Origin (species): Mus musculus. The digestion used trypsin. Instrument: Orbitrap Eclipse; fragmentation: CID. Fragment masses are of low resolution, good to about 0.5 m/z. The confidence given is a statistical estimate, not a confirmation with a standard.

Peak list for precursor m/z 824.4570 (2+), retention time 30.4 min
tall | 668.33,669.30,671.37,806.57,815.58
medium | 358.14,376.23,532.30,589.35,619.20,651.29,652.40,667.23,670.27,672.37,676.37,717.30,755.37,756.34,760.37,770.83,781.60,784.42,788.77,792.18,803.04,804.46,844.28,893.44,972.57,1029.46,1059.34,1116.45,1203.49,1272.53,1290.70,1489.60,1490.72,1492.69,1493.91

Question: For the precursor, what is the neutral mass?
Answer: Applying (m/z − 1.00728) × 2 yields 1646.899 Da.

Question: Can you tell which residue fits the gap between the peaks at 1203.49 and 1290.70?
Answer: The spacing of 87.21 matches serine (S), whose residue mass is 87.03.

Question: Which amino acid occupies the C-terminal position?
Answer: The residue is lysine (K).

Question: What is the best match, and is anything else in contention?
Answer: [TMT6plex]-QSSSGPASQGGVK[TMT6plex]
Reliability: 0.99

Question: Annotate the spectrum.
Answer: 376.23 y1, 589.35 y4, 619.20 b4, 676.37 b5, 717.30 y5, 755.37 b6-H2O, 804.46 y6, 815.58 precursor-H2O²⁺, 844.28 b7, 972.57 y8, 1029.46 y9, 1059.34 b9, 1116.45 b10 or y10, 1203.49 y11, 1272.53 b12, 1290.70 y12

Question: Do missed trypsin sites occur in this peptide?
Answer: None present.